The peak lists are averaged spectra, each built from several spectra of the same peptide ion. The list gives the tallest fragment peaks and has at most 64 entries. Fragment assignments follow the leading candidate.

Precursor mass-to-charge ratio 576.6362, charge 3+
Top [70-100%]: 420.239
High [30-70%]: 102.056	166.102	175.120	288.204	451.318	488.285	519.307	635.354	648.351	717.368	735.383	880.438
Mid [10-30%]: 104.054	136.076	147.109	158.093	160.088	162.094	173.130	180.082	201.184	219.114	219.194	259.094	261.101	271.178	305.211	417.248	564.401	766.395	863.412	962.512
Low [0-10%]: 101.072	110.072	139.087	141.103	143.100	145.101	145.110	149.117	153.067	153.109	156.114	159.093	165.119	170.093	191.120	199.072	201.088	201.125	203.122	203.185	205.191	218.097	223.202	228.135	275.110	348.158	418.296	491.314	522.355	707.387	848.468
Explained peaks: y1 +R = 175.120 | y2 +L = 288.204 | y3 +E = 417.248 | y4 +A = 488.285 | y5 +F = 635.354 | y6 +M = 766.395 | y7 +N = 880.438 | b1 +(itraq8)-D = 420.239 | b2 +V = 519.307 | b3 +E = 648.351 | b4 +S = 735.383 | b5 +L = 848.468 | b6 +N = 962.512 | y1-NH3 = 158.093 | y2-NH3 = 271.178 | y7-NH3 = 863.412 | b4-H2O = 717.368 | a2 = 491.314 | a4 = 707.387 | int(SL-CO) = 173.130 | int(FA-CO) = 191.120 | int(AE) = 201.088 | int(SL) = 201.125 | int(FA) = 219.114 | int(LN) = 228.135 | int(FAE) = 348.158 | imm E = 102.056 | imm M = 104.054 | tag ion = 305.211
Best candidate: (itraq8)-DVESLNMFAELR, probability 99%
Mods: an iTRAQ 8-plex tag on the N-terminus
Formula: C68[13C]7H122N19[15N]O24S
Theoretical neutral mass: 1726.8867 Da
From protein: Trehalose-6-phosphate hydrolase (treC, P28904)
Protein positions: 381-392
Order not shown by the fragments: none

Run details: Species of origin: Escherichia coli. The method of fragmentation was HCD.